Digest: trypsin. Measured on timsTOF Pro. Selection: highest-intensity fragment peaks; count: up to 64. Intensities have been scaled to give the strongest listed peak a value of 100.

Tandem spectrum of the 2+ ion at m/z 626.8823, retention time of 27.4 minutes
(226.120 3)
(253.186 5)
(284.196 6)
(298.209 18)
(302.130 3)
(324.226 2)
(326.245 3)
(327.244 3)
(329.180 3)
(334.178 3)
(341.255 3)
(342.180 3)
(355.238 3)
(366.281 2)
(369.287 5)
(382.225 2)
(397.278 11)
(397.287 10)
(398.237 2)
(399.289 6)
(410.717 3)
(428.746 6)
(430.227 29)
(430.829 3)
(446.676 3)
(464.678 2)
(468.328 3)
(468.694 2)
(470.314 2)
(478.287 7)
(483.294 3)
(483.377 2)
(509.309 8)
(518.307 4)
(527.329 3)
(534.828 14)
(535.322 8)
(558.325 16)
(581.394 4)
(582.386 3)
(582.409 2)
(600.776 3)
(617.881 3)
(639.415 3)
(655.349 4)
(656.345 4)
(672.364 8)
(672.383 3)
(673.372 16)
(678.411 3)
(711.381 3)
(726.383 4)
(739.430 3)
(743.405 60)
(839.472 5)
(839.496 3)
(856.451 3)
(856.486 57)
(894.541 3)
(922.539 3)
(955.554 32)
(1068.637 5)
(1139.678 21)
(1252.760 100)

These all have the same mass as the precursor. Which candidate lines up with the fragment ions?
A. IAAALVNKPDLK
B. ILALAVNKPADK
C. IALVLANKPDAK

Candidate C, IALVLANKPDAK.

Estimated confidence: almost certain, 99%
Fragment assignments:
mz,ion
284.20,internal ALV
298.21,b3
326.25,internal LVL
369.29,a4
397.28,b4
398.24,internal VLAN
428.75,y8++
430.23,y4
478.29,y9++
509.31,b10-H2O++
518.31,b10++
534.83,y10++
558.33,y5
581.39,b6
617.88,parent-H2O++
655.35,y6-NH3
672.36,y6
678.41,b7-NH3
726.38,y7-NH3
743.41,y7
839.47,y8-NH3
856.49,y8
955.55,y9
1068.64,y10
1139.68,y11
1252.76,parent